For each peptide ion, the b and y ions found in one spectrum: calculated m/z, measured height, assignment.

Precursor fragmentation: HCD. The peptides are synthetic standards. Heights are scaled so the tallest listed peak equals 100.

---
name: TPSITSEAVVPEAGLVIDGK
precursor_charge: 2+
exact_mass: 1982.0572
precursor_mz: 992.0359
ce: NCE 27
peak_list:
- {mz: 1697.932, intensity: 1, ann: "y17"}
- {mz: 1584.848, intensity: 13, ann: "y16"}
- {mz: 1483.800, intensity: 11, ann: "y15"}
- {mz: 1452.758, intensity: 1, ann: "b15"}
- {mz: 1396.768, intensity: 7, ann: "y14"}
- {mz: 1267.726, intensity: 17, ann: "y13"}
- {mz: 1196.688, intensity: 19, ann: "y12"}
- {mz: 1097.620, intensity: 38, ann: "y11"}
- {mz: 998.552, intensity: 100, ann: "y10"}
- {mz: 985.520, intensity: 29, ann: "b10"}
- {mz: 941.512, intensity: 2, ann: "y19^2"}
- {mz: 901.499, intensity: 1, ann: "y9"}
- {mz: 886.452, intensity: 29, ann: "b9"}
- {mz: 787.383, intensity: 21, ann: "b8"}
- {mz: 772.456, intensity: 7, ann: "y8"}
- {mz: 716.346, intensity: 11, ann: "b7"}
- {mz: 701.419, intensity: 6, ann: "y7"}
- {mz: 644.398, intensity: 2, ann: "y6"}
- {mz: 587.304, intensity: 6, ann: "b6"}
- {mz: 531.314, intensity: 7, ann: "y5"}
- {mz: 500.271, intensity: 13, ann: "b5"}
- {mz: 432.245, intensity: 12, ann: "y4"}
- {mz: 399.224, intensity: 15, ann: "b4"}
- {mz: 319.161, intensity: 11, ann: "y3"}
- {mz: 286.140, intensity: 8, ann: "b3"}
- {mz: 204.134, intensity: 9, ann: "y2"}
- {mz: 199.108, intensity: 7, ann: "b2"}
- {mz: 147.113, intensity: 1, ann: "y1"}

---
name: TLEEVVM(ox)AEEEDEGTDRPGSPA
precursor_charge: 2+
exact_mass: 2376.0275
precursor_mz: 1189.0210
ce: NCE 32
peak_list:
- {mz: 1805.749, intensity: 29, ann: "y17"}
- {mz: 1706.681, intensity: 47, ann: "y16"}
- {mz: 1559.646, intensity: 92, ann: "y15"}
- {mz: 1488.609, intensity: 72, ann: "y14"}
- {mz: 1359.566, intensity: 73, ann: "y13"}
- {mz: 1230.523, intensity: 47, ann: "y12"}
- {mz: 1101.481, intensity: 57, ann: "y11"}
- {mz: 986.454, intensity: 55, ann: "y10"}
- {mz: 903.378, intensity: 5, ann: "y17^2"}
- {mz: 889.434, intensity: 8, ann: "b8"}
- {mz: 857.411, intensity: 69, ann: "y9"}
- {mz: 818.396, intensity: 13, ann: "b7"}
- {mz: 800.390, intensity: 28, ann: "y8"}
- {mz: 699.342, intensity: 16, ann: "y7"}
- {mz: 671.361, intensity: 25, ann: "b6"}
- {mz: 584.315, intensity: 69, ann: "y6"}
- {mz: 572.293, intensity: 64, ann: "b5"}
- {mz: 473.224, intensity: 100, ann: "b4"}
- {mz: 428.214, intensity: 30, ann: "y5"}
- {mz: 344.182, intensity: 48, ann: "b3"}
- {mz: 274.140, intensity: 5, ann: "y3"}
- {mz: 215.139, intensity: 66, ann: "b2"}
- {mz: 187.108, intensity: 51, ann: "y2"}

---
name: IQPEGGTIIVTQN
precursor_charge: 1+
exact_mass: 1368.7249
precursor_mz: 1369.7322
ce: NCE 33
peak_list:
- {mz: 1128.589, intensity: 29, ann: "y11"}
- {mz: 1008.572, intensity: 13, ann: "b10"}
- {mz: 909.504, intensity: 35, ann: "b9"}
- {mz: 796.420, intensity: 100, ann: "b8"}
- {mz: 683.336, intensity: 70, ann: "b7"}
- {mz: 582.288, intensity: 14, ann: "b6"}
- {mz: 574.320, intensity: 13, ann: "y5"}
- {mz: 468.245, intensity: 6, ann: "b4"}
- {mz: 461.235, intensity: 13, ann: "y4"}
- {mz: 362.167, intensity: 37, ann: "y3"}
- {mz: 261.119, intensity: 27, ann: "y2"}
- {mz: 242.150, intensity: 69, ann: "b2"}